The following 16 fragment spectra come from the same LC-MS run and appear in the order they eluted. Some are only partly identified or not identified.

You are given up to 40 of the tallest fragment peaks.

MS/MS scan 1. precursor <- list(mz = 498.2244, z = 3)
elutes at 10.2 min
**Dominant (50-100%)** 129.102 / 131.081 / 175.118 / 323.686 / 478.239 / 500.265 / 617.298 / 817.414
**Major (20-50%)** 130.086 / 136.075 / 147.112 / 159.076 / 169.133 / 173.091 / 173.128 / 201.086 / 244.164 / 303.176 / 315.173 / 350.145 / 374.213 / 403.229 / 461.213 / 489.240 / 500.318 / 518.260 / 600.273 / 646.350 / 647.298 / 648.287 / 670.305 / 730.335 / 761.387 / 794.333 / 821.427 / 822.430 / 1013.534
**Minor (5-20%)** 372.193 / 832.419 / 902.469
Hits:
1) SADGEHAELTSM(ox)TK - 60%
Ions assigned:
  147.11 y1
  159.08 b2
  129.10 y1-18
  130.09 y1-17
  131.08 a2

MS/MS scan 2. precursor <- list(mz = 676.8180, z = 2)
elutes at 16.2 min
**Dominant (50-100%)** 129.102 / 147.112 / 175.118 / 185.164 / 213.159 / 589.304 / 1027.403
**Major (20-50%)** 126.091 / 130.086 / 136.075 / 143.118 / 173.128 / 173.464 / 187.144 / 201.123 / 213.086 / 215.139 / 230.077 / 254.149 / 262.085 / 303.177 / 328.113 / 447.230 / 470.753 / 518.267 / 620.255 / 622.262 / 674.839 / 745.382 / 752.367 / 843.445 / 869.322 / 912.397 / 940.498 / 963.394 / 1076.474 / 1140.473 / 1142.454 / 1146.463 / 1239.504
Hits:
1) VIISASGM(ox)C(cam)DAGR - 90%
PTMs: oxidation on M8 and carbamidomethylation on C9
Precursor error: -0.7 ppm
Order not fixed by the main ion series: V1-I2, I3-A5, S6-D10, A11-G12
Ions assigned:
  175.12 y1
  303.18 y3
  869.32 y8
  1140.47 y11
  213.16 b2
  963.39 y10-64
  1076.47 y11-64
  185.16 a2
Another precursor seems to contribute: IPDDC(cam)YAATGNR (2+, m/z 676.80): y4 447.23, y5 518.27, y6 589.30, y7 752.37, y8 912.40, y10 1142.45, y11 1239.50

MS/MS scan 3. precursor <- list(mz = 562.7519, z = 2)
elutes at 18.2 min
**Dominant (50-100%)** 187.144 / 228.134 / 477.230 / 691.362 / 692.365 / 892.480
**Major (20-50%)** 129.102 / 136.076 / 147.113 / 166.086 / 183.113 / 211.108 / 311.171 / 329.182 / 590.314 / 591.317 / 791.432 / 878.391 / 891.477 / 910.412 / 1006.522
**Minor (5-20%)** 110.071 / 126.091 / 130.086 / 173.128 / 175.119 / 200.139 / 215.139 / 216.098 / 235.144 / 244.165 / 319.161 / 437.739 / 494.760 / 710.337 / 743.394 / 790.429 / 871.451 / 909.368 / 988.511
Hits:
1) VM(ox)DDVEAAMK - 55%
Ions assigned:
  147.11 y1
  878.39 y8
  129.10 y1-18
  130.09 y1-17
  183.11 b2-64

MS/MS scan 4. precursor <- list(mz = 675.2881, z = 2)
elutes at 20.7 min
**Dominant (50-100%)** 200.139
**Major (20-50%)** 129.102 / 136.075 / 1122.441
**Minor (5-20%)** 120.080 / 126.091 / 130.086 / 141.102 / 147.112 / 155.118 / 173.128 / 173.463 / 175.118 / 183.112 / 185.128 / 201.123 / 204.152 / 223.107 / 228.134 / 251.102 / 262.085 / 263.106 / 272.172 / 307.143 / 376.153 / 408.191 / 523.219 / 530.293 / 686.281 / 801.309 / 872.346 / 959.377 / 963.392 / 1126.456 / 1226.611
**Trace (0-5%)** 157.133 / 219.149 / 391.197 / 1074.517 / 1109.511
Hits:
1) NIYSADYDTC(cam)K - 99%
PTMs: carbamidomethylation on C10
Precursor error: +0.8 ppm
Order not fixed by the main ion series: N1-I2
Ions assigned:
  147.11 y1
  307.14 y2
  408.19 y3
  523.22 y4
  686.28 y5
  801.31 y6
  872.35 y7
  959.38 y8
  1122.44 y9
  228.13 b2
  391.20 b3
  129.10 y1-18
  130.09 y1-17
  200.14 a2
  223.11 internal YS-28
  251.10 internal YS
  262.09 internal TC(cam)
  136.08 imm(Y)

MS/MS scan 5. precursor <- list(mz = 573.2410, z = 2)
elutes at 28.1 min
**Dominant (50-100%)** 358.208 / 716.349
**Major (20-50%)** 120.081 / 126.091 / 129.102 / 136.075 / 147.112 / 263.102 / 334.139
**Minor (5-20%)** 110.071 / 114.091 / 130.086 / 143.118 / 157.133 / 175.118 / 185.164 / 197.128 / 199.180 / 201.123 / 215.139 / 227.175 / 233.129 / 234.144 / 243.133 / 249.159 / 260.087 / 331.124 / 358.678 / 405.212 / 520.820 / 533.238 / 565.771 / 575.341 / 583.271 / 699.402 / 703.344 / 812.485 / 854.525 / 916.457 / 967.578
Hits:
1) DGENFSDFSK - 90%
PTMs: none
Precursor error: +0.1 ppm
Order not fixed by the main ion series: D1-F5, S6-F8
Ions assigned:
  147.11 y1
  234.14 y2
  583.27 y5
  129.10 y1-18
  130.09 y1-17
  120.08 imm(F)

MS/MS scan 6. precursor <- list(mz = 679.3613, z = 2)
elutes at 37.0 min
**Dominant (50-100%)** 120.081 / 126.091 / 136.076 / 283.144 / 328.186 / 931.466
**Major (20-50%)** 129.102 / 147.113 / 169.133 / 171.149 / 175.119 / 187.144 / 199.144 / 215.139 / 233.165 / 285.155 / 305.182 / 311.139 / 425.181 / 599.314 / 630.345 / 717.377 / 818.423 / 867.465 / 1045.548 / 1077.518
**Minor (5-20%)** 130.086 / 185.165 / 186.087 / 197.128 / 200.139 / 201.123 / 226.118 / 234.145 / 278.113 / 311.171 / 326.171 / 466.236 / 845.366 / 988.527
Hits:
1) VVEVPVGDAM(ox)IGR - 90%
PTMs: oxidation on M10
Precursor error: +0.7 ppm
Order not fixed by the main ion series: P5-G12
Ions assigned:
  175.12 y1
  931.47 y9
  466.24 y9^2
  199.14 b2
  328.19 b3
  867.47 y9-64
  171.15 a2
Another precursor seems to contribute: FYNLTSPEVASK (2+, m/z 678.35): y1 147.11, y2 234.15, y3 305.18, b2 311.14, b3 425.18, y6 630.35, y7 717.38, y8 818.42, y10 1045.55

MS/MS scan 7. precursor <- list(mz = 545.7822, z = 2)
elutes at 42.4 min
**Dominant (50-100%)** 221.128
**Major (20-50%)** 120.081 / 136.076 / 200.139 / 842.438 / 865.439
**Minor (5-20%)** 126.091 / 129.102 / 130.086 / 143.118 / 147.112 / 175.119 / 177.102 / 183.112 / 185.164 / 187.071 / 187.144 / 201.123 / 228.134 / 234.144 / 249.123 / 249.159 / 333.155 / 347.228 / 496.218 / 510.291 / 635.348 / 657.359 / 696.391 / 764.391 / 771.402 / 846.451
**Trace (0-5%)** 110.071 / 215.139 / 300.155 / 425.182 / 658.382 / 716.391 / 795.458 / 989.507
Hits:
1) TFANFYISK - 99%
PTMs: none
Precursor error: +0.3 ppm
Order not fixed by the main ion series: none
Ions assigned:
  147.11 y1
  234.14 y2
  347.23 y3
  510.29 y4
  657.36 y5
  771.40 y6
  842.44 y7
  989.51 y8
  249.12 b2
  129.10 y1-18
  130.09 y1-17
  221.13 a2
  183.11 internal IS-18
  201.12 internal IS
  333.16 internal FAN
  425.18 internal NFY
  496.22 internal ANFY
  120.08 imm(F)
  136.08 imm(Y)

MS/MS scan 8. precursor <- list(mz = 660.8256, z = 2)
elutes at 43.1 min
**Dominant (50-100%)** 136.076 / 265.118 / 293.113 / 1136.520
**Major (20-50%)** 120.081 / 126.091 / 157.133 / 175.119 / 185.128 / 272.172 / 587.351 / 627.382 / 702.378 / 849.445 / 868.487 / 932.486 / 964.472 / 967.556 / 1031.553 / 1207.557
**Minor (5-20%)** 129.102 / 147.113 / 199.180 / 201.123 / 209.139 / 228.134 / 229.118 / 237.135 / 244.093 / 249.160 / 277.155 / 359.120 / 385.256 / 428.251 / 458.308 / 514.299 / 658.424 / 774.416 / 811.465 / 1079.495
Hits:
1) IAGDDFDEAIVR - 50%
2) IAGDDFDEALVR - 50%
These differ only by I and L, which have the same mass.
Ions assigned under the best match:
  175.12 y1
  458.31 y4
  587.35 y5
  702.38 y6
  849.45 y7
  964.47 y8
  1079.50 y9
  1136.52 y10
  1207.56 y11
  185.13 b2
  157.13 a2
  244.09 internal AGD
  359.12 internal AGDD
  120.08 imm(F)

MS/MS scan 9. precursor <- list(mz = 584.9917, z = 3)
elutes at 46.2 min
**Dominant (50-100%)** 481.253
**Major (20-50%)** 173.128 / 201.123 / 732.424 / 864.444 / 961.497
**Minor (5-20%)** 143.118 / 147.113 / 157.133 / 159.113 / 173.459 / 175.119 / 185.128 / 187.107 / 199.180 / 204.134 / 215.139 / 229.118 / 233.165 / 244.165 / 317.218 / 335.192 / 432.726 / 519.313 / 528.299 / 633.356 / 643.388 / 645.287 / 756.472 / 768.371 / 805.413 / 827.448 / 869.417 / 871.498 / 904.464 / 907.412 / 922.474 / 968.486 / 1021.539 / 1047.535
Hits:
1) VSGGLHGVGASVVNALSTK - 90%
PTMs: none
Precursor error: +0.2 ppm
Order not fixed by the main ion series: G3-S11, A15-L16, S17-T18
Ions assigned:
  147.11 y1
  335.19 y3
  519.31 y5
  633.36 y6
  732.42 y7
  827.45 y18^2
  187.11 b2
  922.47 b11
  1021.54 b12
  904.46 b11-18
  159.11 a2

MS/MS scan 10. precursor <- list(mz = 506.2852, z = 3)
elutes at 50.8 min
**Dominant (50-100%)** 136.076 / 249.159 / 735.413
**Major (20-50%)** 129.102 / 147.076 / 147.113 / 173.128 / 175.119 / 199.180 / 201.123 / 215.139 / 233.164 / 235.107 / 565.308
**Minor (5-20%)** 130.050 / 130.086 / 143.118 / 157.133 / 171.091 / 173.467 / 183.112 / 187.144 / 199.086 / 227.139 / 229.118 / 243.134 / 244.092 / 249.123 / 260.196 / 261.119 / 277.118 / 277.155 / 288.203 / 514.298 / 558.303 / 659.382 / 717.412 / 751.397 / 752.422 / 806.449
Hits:
1) GLLGSVM(ox)LDLDVLR - 50%
2) SLSIRIDDELLNK via the M+1 peak - 20%
Different peptides fit this precursor.
Ions assigned under the best match:
  175.12 y1
  288.20 y2
  143.12 a2

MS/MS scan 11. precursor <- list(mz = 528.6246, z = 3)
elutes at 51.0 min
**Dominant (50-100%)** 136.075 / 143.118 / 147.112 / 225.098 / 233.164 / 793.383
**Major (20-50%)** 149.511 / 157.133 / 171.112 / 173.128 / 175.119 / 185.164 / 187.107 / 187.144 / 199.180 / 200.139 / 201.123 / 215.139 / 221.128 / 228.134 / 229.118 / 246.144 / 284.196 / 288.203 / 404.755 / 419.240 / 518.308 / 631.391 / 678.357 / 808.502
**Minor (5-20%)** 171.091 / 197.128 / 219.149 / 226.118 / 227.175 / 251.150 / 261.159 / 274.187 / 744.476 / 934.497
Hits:
1) SHITFPYHILLDK - 45%
Ions assigned:
  147.11 y1
  225.10 b2
  136.08 imm(Y)

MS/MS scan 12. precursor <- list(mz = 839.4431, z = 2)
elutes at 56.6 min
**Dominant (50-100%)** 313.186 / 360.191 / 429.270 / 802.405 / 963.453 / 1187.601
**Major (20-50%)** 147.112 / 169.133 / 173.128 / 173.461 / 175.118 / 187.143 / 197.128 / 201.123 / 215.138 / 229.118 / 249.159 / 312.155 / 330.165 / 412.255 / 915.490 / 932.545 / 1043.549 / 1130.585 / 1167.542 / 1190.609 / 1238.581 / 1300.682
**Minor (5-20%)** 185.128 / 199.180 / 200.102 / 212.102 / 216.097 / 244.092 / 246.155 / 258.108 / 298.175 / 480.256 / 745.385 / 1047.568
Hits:
1) ITYIGSGALGGLAEEAR - 99%
PTMs: none
Precursor error: -1.0 ppm
Order not fixed by the main ion series: I1-T2, G7-A8, G11-E15
Ions assigned:
  175.12 y1
  246.16 y2
  745.39 y7
  802.41 y8
  915.49 y9
  1043.55 y11
  1130.59 y12
  1187.60 y13
  1300.68 y14
  215.14 b2
  197.13 b2-18
  360.19 b3-18
  187.14 a2
  216.10 internal SGA

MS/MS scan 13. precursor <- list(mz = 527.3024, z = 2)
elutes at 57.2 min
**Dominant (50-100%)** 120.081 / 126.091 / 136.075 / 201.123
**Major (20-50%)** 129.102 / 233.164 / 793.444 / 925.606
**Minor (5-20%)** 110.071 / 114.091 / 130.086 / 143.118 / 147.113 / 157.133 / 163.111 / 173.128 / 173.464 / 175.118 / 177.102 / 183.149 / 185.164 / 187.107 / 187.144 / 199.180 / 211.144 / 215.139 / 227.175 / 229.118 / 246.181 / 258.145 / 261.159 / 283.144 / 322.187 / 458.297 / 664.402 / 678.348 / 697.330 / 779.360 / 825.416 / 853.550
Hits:
1) FIEVLTGFK - 90%
PTMs: none
Precursor error: -0.4 ppm
Order not fixed by the main ion series: F1-I2, V4-F8
Ions assigned:
  147.11 y1
  664.40 y6
  793.44 y7
  261.16 b2
  129.10 y1-18
  130.09 y1-17
  233.16 a2
  120.08 imm(F)

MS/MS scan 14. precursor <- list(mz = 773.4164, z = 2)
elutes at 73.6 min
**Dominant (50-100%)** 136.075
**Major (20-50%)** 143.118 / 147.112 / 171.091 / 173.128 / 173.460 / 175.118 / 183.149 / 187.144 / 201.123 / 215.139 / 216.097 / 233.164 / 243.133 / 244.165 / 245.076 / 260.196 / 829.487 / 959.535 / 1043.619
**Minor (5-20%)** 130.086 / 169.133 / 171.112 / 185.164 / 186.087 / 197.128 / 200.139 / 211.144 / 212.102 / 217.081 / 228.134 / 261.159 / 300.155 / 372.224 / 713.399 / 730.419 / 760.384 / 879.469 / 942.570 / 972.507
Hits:
1) ELAFLDDGLVLNAR - 60%
2) TLAEMNRRLAENK - 15%
Different peptides fit this precursor.
Ions assigned under the best match:
  175.12 y1
  972.51 y9
  243.13 b2
  215.14 a2

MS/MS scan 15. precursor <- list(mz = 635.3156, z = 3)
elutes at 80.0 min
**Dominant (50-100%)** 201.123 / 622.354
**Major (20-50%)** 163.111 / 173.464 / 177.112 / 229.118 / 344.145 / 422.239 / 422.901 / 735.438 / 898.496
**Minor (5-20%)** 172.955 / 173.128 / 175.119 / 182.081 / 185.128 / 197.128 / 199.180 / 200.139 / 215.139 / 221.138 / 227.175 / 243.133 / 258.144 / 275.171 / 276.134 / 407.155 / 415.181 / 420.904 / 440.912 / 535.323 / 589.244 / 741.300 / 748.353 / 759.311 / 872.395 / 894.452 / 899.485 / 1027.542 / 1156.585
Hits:
1) DLDAYGLEEYLSIFQK - 99%
PTMs: none
Precursor error: -0.1 ppm
Order not fixed by the main ion series: D1-L2, Y5-L7, Q15-K16
Ions assigned:
  275.17 y2
  422.24 y3
  535.32 y4
  622.35 y5
  735.44 y6
  898.50 y7
  1027.54 y8
  1156.59 y9
  229.12 b2
  344.15 b3
  415.18 b4
  748.35 b7
  258.14 y2-17
  201.12 a2
  215.14 internal LE-28
  243.13 internal LE
  276.13 internal FQ
  407.16 internal DAYG

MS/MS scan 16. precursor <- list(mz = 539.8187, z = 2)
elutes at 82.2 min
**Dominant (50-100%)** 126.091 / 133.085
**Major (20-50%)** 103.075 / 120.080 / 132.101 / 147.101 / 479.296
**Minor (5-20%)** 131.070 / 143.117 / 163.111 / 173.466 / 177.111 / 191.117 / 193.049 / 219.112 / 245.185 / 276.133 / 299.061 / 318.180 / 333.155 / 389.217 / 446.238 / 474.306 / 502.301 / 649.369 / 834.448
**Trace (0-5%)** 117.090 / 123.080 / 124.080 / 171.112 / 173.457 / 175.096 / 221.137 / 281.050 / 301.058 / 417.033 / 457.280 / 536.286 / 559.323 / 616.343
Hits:
1) FAIGLFQGLI - 98%
PTMs: none
Precursor error: +0.5 ppm
Order not fixed by the main ion series: F1-A2, I3-G4, Q7-G8
Ions assigned:
  132.10 y1
  245.19 y2
  219.11 b2
  389.22 b4
  502.30 b5
  649.37 b6
  834.45 b8
  191.12 a2
  474.31 a5
  318.18 internal GLF
  333.16 internal FQG
  446.24 internal GLFQ
  120.08 imm(F)

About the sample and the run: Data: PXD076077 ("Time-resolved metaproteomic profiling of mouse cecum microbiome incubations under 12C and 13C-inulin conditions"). Protein cleavage by trypsin. Precursors were fragmented using HCD; instrument: Orbitrap Fusion.